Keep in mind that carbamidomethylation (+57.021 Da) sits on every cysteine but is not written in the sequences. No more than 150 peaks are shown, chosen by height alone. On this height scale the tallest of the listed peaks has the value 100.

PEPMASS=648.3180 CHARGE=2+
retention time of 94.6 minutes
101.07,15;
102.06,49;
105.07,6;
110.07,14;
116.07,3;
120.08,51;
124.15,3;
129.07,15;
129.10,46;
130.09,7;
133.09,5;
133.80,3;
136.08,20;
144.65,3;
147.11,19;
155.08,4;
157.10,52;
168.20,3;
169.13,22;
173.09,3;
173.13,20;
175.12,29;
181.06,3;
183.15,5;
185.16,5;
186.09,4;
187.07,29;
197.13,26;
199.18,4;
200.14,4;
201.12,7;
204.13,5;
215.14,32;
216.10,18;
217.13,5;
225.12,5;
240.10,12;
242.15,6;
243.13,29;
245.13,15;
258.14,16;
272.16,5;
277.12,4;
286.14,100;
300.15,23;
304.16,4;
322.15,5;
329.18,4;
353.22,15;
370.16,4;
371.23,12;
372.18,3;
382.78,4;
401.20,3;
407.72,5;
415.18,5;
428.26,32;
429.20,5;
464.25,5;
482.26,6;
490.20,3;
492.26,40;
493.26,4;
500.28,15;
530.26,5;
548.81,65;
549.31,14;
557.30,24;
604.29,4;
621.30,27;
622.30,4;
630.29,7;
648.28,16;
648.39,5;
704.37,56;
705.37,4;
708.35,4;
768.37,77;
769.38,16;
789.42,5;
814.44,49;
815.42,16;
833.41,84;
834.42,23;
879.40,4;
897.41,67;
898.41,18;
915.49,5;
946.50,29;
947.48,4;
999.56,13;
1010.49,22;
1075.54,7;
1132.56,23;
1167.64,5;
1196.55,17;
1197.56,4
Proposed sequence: VGEIEFEGLM[Oxidation]R 99%
Modified residues: oxidation on M10 | Elemental formula: C56H90N14O19S | Calculated monoisotopic mass: 1294.6227 Da | Precursor error: -1.0 ppm | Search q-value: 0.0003 | Protein match: Gamma-adducin (Add3, Q9QYB5) | Location: 366-376 | Measured neutral mass: 1294.621 Da | Residues the ladder does not order: G8-L9
Annotation:
175.12 → y1
322.15 → y2
492.26 → y4
621.30 → y5
768.37 → y6
897.41 → y7
1010.49 → y8
1196.55 → y10
157.10 → b2
286.14 → b3
428.26 → y4-CH4SO
557.30 → y5-CH4SO
704.37 → y6-CH4SO
833.41 → y7-CH4SO
879.40 → y7-H2O
946.50 → y8-CH4SO
1075.54 → y9-CH4SO
1132.56 → y10-CH4SO
129.10 → a2
258.14 → a3
300.15 → internal-GEI
429.20 → internal-GEIE
102.06 → immonium E
120.08 → immonium F
493.26 → y4 isotope
705.37 → y6-CH4SO isotope
769.38 → y6 isotope
898.41 → y7 isotope
1197.56 → y10 isotope

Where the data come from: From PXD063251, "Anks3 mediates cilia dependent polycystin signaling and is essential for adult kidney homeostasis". Source organism: Mus musculus. Proteins were subjected to digestion with trypsin. Instrument = Q Exactive Plus.